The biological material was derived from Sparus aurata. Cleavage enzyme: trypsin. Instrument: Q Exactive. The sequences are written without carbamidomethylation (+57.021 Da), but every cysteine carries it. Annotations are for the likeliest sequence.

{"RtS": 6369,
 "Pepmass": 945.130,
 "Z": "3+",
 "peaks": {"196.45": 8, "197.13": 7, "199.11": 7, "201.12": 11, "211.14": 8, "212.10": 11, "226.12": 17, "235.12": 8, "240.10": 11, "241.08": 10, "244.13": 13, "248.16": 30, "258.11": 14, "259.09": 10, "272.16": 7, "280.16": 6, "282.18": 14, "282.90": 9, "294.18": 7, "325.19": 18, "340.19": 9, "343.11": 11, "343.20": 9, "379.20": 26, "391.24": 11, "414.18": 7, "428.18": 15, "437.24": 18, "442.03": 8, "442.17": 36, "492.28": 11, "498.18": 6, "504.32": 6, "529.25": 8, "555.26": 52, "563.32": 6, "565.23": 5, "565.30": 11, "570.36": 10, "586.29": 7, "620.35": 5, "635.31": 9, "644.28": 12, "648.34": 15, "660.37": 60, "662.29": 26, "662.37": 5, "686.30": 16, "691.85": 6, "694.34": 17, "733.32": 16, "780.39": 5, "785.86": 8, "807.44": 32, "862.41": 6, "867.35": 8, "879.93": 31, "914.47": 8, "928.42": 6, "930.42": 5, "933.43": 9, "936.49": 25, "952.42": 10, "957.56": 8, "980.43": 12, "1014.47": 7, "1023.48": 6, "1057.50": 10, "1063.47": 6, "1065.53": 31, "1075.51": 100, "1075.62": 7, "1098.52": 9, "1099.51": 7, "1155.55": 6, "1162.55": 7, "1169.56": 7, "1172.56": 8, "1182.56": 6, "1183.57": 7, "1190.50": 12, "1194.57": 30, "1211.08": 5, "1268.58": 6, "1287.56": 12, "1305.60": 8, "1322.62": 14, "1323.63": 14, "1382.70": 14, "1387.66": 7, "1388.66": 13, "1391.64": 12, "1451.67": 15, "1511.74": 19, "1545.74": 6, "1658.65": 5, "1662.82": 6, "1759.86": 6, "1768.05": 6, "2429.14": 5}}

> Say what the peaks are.
201.12 is internal TV, 211.14 is internal PL, 212.10 is internal PN, 226.12 is b3-18, 235.12 is internal PH, 240.10 is internal EQ-18, 241.08 is internal EE-18, 244.13 is b3, 248.16 is y2, 258.11 is internal EQ, 259.09 is internal EE, 272.16 is internal ATV, 282.18 is internal PAL, 325.19 is b4-18, 340.19 is internal PLE, 343.20 is b4, 379.20 is y3, 428.18 is internal PNTD, 437.24 is internal PPLE, 492.28 is y4, 529.25 is b11-18^2, 563.32 is y5, 565.30 is internal PPLEQ, 620.35 is a7, 635.31 is b13^2, 648.34 is b7, 660.37 is y6, 662.29 is internal PHPNTD, 691.85 is b14^2, 694.34 is internal PPLEQE, 807.44 is y7, 879.93 is y15^2, 936.49 is y8, 1057.50 is b11-18, 1065.53 is y9, 1075.51 is b11, 1172.56 is b12, 1194.57 is y10, 1305.60 is y11-17, 1322.62 is y11, 1323.63 is y11 isotope, 1382.70 is b14, 1451.67 is y12, 1511.74 is b15

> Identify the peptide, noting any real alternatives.
AATVAPHPNTDPPLEQEEEFPALMTK
Confidence: almost certain
Competing matches: none

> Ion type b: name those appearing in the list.
b3, b4, b7, b11, b12, b13, b14 and b15.

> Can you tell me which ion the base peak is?
At m/z 1075.51 the ion is b11, which denotes the first 11 residues (AATVAPHPNTD), charge 1+.

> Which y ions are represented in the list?
y2, y3, y4, y5, y6, y7, y8, y9, y10, y11, y12 and y15.